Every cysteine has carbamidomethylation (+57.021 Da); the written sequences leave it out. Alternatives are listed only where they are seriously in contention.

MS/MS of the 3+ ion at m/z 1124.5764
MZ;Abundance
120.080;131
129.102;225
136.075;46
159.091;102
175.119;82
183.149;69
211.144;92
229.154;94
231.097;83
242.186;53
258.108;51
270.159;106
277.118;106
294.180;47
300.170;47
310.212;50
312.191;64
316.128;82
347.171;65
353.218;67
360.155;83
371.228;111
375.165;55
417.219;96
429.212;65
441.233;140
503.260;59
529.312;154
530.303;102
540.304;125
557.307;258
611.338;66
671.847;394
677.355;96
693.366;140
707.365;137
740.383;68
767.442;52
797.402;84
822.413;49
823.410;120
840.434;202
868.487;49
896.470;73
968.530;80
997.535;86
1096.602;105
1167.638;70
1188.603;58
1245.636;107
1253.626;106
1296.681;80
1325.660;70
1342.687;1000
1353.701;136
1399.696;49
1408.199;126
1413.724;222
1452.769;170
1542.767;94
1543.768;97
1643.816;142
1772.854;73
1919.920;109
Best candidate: KLEWPLTEVAEGVFETEAPGGYKFYLQNR
Estimated confidence: high, 99%
Mods: none | Molecular formula: C157H231N37O46 | Precursor mass error: +5.9 ppm | Intensity explained: 87% | Backbone bonds with an ion: 24 of 28 | From protein: Glyoxalase domain-containing protein 4 (GLOD4, Q9HC38) | Residues whose order the peaks leave open: K1-L2, P5-L6, G21-Y22, Q27-N28
Fragment ions: imm. F 120.080 | imm. Y 136.075 | imm. W 159.091 | y1 175.119 | int(PL-CO) 183.149 | int(PL) 211.144 | int(TE) 231.097 | b2 242.186 | int(AEG) 258.108 | int(FE) 277.118 | int(PLT-H2O) 294.180 | int(PLT) 312.191 | int(EW) 316.128 | b3-H2O 353.218 | b3 371.228 | int(PGGY) 375.165 | y3 417.219 | int(LEW) 429.212 | int(PLTE) 441.233 | int(PGGYK) 503.260 | a4 529.312 | y4 530.303 | int(PLTEV) 540.304 | b4 557.307 | int(PLTEVA) 611.338 | y11(2+) 671.847 | b12(2+) 677.355 | y5 693.366 | y12(2+) 707.365 | b6 767.442 | y14(2+) 822.413 | y6-NH3 823.410 | y6 840.434 | b7 868.487 | y7 968.530 | b8 997.535 | b9 1096.602 | b10 1167.638 | y9 1188.603 | y10 1245.636 | b11 1296.681 | y11-NH3 1325.660 | y11 1342.687 | b12 1353.701 | y25-NH3(2+) 1399.696 | y25(2+) 1408.199 | y12 1413.724 | b13 1452.769 | y13 1542.767 | y13 13C 1543.768 | y14 1643.816 | y15 1772.854 | y16 1919.920

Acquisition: Biological source: Homo sapiens. Sample details: clinical group: histologically normal; time: fetal; material: heart; extract: basic reversed-phase peptide fractionation; method: basic reversed-phase fractionation, LTQ Orbitrap Elite; fraction: 23. The proteins underwent trypsin digestion. The experiment used HCD for fragmentation.